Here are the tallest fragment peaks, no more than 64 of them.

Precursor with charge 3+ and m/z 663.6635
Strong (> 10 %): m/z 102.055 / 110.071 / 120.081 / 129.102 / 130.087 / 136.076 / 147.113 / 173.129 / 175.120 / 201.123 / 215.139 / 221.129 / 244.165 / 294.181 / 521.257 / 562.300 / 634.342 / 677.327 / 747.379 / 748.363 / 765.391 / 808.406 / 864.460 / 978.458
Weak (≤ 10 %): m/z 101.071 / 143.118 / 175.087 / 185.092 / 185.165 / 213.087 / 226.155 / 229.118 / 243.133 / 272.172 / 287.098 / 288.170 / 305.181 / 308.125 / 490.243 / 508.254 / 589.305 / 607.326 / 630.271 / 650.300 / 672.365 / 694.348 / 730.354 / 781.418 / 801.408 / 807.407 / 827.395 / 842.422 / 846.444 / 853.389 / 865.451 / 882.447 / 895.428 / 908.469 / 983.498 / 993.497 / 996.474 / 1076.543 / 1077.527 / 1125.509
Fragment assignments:
147.113 y1 +K
244.165 y2 +P
562.300 y5 +GNF
677.327 y6 +N[Deamidated]
748.363 y7 +A
895.428 y8 +F
996.474 y9 +T
1125.509 y10 +E
508.254 b4
607.326 b5 +V
694.348 b6 +S
765.391 b7 +A
864.460 b8 +V
993.497 b9 +E
129.102 y1-H2O
130.087 y1-NH3
226.155 y2-H2O
978.458 y9-H2O
490.243 b4-H2O
589.305 b5-H2O
747.379 b7-H2O
846.444 b8-H2O
1076.543 b10-H2O
1077.527 b10-NH3
102.055 a1
201.123 VE-CO internal
229.118 VE internal
287.098 N[Deamidated]GN internal
101.071 imm Q
110.071 imm H
120.081 imm F
Top hit: EQLHVSAVETFAN[Deamidated]GNFPK
Certainty: 98%
Also possible: none close
Modified residues: deamidation on N13
Species: Homo sapiens
Measured neutral mass: 1987.969 Da

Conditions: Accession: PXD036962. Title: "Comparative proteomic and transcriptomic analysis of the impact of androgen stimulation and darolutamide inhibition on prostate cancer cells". The sample is from Homo sapiens. Experimental condition: strain: VCaP; material: prostate cancer cell line. Protease for the digest: trypsin. The measurements used Q Exactive Plus as the mass spectrometer and HCD for fragmentation.